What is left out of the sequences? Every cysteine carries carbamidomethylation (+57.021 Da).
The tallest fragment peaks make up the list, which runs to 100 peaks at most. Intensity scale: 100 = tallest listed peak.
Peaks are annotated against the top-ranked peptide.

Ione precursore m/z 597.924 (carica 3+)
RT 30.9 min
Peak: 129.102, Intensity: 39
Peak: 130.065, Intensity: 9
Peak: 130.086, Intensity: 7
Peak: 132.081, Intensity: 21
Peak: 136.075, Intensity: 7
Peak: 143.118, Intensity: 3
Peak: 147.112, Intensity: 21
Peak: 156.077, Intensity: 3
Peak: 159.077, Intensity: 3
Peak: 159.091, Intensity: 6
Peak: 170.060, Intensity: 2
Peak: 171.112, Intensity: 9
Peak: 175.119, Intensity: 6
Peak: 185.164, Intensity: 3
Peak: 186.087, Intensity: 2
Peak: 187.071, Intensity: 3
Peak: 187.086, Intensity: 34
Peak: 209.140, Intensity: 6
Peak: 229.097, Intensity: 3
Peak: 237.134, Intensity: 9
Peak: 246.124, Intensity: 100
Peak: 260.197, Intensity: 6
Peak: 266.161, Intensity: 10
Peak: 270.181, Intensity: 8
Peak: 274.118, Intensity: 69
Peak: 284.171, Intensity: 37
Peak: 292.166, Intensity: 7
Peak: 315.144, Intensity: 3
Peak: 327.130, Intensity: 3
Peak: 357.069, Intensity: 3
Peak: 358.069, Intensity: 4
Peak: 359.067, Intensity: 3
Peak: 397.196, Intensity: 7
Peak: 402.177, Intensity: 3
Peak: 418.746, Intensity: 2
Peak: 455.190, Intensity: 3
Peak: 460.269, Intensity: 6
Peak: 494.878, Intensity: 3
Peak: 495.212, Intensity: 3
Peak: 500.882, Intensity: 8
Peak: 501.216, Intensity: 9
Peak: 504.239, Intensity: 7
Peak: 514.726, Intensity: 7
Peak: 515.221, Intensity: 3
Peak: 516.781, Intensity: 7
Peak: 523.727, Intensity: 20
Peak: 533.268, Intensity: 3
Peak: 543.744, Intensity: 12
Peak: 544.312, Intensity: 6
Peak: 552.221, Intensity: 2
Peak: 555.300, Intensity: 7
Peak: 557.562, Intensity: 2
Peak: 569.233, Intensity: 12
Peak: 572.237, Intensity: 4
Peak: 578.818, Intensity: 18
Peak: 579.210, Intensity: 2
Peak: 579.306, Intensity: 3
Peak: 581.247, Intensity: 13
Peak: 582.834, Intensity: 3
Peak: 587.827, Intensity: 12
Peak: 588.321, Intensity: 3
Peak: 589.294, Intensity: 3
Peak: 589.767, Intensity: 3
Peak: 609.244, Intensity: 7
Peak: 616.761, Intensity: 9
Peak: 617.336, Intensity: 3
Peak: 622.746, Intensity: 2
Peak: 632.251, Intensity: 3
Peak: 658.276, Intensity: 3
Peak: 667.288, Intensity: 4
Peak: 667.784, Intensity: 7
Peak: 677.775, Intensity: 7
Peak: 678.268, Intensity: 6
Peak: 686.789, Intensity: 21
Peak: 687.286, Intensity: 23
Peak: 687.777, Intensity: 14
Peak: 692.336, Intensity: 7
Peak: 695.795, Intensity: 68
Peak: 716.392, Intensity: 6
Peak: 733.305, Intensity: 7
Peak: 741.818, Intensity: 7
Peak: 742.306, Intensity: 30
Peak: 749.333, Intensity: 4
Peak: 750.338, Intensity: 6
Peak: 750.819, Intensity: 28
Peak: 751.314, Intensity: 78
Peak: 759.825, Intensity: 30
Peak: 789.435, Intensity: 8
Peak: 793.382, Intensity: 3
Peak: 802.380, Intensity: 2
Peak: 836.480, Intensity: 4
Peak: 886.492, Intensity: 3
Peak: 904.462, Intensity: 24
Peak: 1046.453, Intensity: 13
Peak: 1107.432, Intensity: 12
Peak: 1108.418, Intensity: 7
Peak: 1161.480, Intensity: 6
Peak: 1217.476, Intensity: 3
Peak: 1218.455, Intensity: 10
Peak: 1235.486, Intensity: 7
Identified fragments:
| m/z | ion |
|---|---|
| 147.11 | y1+ |
| 284.17 | y2+ |
| 555.30 | y4+ |
| 1046.45 | y9+ |
| 523.73 | y9++ |
| 1161.48 | y10+ |
| 581.25 | y10++ |
| 616.76 | y11++ |
| 667.29 | y12++ |
| 695.80 | y13++ |
| 759.83 | y14++ |
| 274.12 | b2+ |
| 402.18 | b3+ |
| 129.10 | y1-H2O+ |
| 130.09 | y1-NH3+ |
| 266.16 | y2-H2O+ |
| 514.73 | y9-H2O++ |
| 515.22 | y9-NH3++ |
| 572.24 | y10-H2O++ |
| 658.28 | y12-H2O++ |
| 686.79 | y13-H2O++ |
| 687.29 | y13-NH3++ |
| 750.82 | y14-H2O++ |
| 751.31 | y14-NH3++ |
| 246.12 | a2+ |
| 159.08 | internal-GT |
| 186.09 | internal-QG |
| 187.07 | internal-AD |
| 315.14 | internal-WQ |
| 159.09 | immonium W |
Leading candidate: SWQGTADGGMMDRDHK [confident]
Formula: C72H110N24O26S2 | Monoisotopic mass: 1790.7465 Da | Bonds covered: 9 of 15 | Measured neutral mass: 1790.750 Da

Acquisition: The sample originates from Homo sapiens. Experimental condition: strain: U2OS; treatment: hydroxyurea; time: 24 h; extract: His10-SUMO-2 conjugate purification (denaturing). Cleaved with trypsin. Spectra were acquired by HCD fragmentation.